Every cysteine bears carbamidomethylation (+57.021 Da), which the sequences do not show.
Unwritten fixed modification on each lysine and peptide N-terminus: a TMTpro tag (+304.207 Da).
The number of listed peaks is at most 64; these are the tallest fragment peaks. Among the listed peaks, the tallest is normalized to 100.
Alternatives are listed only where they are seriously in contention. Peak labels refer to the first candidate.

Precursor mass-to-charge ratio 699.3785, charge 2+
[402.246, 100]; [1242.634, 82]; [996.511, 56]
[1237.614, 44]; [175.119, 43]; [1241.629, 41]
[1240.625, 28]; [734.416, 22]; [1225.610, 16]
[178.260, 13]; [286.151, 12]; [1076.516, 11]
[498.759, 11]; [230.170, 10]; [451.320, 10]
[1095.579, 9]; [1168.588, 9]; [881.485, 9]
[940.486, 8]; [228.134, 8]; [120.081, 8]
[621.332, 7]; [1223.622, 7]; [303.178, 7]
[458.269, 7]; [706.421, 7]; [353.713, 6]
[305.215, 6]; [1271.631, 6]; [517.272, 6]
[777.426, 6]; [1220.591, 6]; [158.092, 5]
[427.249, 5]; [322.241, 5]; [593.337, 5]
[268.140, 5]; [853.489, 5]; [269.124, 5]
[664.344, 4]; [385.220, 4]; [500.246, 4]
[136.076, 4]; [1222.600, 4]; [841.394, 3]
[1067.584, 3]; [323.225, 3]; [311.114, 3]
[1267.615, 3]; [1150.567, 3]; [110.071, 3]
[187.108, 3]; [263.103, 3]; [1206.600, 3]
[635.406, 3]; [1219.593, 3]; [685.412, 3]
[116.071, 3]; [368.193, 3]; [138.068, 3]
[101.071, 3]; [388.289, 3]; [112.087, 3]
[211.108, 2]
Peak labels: 175.119 [y1 +R] | 303.178 [y2 +Q] | 402.246 [y3 +V] | 517.272 [y4 +D] | 664.344 [y5 +F] | 777.426 [y6 +L] | 940.486 [y7 +Y] | 458.269 [b1 +H[Oxidation]] | 621.332 [b2 +Y] | 734.416 [b3 +L] | 881.485 [b4 +F] | 996.511 [b5 +D] | 498.759 [b5 2+] | 1095.579 [b6 +V] | 158.092 [y1-NH3] | 286.151 [y2-NH3] | 385.220 [y3-NH3] | 500.246 [y4-NH3] | 593.337 [a2] | 706.421 [a3] | 853.489 [a4] | 1067.584 [a6] | 228.134 [internal VQ] | 263.103 [internal FD] | 101.071 [immonium Q] | 110.071 [immonium H] | 112.087 [immonium R-NH3] | 120.081 [immonium F] | 136.076 [immonium Y] | 305.215 [intact tag]
Proposed sequence: H[Oxidation]YLFDVQR
Assignment confidence: 90%
Mods: oxidation on H1; Molecular formula: C58[13C]7H97N15[15N]2O17; Theoretical neutral mass: 1396.7424 Da; Intensity explained: 51%; Protein's organism: Mus musculus; Neutral mass: 1396.742 Da; Stretches of unproven order: none

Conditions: organism=Mus musculus. The sample: material: heart. The peptides result from digestion with trypsin. MS instrument: Orbitrap Fusion Lumos | fragmentation: HCD.